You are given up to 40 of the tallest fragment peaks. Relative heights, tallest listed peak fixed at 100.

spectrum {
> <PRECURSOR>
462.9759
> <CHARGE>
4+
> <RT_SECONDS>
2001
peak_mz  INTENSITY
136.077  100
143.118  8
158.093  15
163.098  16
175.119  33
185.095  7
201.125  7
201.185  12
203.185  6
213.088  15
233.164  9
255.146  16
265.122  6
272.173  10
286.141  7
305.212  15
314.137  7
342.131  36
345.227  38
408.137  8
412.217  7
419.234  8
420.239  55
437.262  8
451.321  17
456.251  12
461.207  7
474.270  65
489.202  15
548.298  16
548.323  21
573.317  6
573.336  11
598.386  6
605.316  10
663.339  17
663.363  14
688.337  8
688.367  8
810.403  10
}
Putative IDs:
* [iTRAQ8plex]-DQGTYEDYVEGLR (confidence 0.99)
Calculated monoisotopic mass: 1847.8844 Da
Precursor mass error: -5.4 ppm
Share of listed intensity explained: 57%
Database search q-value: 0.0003
Protein: Myosin light polypeptide 6 (MYL6B, A0ABI7ZUQ2)
Location: 166-178
Species: Felis catus
Neutral mass: 1847.874 Da
Residues whose order the peaks leave open: T4-Y8, G11-L12
Labelled peaks: 136.077 [imm(Y)] | 158.093 [y1-NH3] | 175.119 [y1] | 286.141 [internal VEG] | 305.212 [whole tag] | 345.227 [y3] | 408.137 [internal YED] | 420.239 [b1] | 456.251 [y4-H2O] | 474.270 [y4] | 548.298 [b2] | 573.336 [y5] | 605.316 [b3] | 688.367 [b4-H2O]

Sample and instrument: Taxonomy: Felis catus. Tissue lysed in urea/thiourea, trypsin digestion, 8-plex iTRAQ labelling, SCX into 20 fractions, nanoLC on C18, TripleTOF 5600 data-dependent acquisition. The proteins underwent trypsin digestion. Instrument of acquisition: TripleTOF 5600.